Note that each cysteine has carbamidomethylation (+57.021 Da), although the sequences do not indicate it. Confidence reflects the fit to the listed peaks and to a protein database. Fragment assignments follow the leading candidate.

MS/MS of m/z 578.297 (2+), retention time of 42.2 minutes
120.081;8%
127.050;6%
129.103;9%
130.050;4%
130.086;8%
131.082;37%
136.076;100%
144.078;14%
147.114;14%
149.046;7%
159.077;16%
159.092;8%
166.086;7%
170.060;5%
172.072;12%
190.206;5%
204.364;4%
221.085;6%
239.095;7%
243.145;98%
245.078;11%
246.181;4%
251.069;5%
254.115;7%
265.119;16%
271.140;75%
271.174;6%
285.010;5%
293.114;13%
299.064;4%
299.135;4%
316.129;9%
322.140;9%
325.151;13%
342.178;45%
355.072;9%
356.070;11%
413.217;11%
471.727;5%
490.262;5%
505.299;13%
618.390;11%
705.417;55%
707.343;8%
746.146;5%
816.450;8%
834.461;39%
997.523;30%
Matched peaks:
- y1-H2O, 129.10
- y1-NH3, 130.09
- a2, 131.08
- imm Y, 136.08
- y1, 147.11
- b2, 159.08
- y2, 246.18
- YE-CO internal, 265.12
- YE internal, 293.11
- b3, 322.14
- y9-H2O 2+, 490.26
- y5, 505.30
- y6, 618.39
- y7, 705.42
- y8-H2O, 816.45
- y8, 834.46
- y9, 997.52
Peptide call: SAYESLTSAVK (high, 99%)
Formula: C50H82N12O19; Bond coverage: 7 of 10; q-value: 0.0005; Source protein: glucan 1,4-alpha-glucosidase (AO090003000321, Q2ULP9); Protein's organism: Aspergillus oryzae; Specificity: one end was not made by the enzyme; Order not shown by the fragments: S1-A2, T7-A9

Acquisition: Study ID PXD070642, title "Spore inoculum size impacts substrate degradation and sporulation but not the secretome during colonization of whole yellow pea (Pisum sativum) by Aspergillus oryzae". Organisms in this study: Lathyrus oleraceus and Aspergillus oryzae RIB40. Aqueous extracts of colonized peas; SDC lysis, TCEP/CAA reduction-alkylation, Lys-C/trypsin digestion, C18 cleanup; nanoLC C18 85 min gradient, Orbitrap Exploris 480 DDA HCD, technical triplicates. Sample conditions: material: aqueous extract of colonized pea; time: 7 days; medium: whole yellow pea (solid-state fermentation). The enzyme used for digestion was trypsin. The data come from Orbitrap Exploris 480.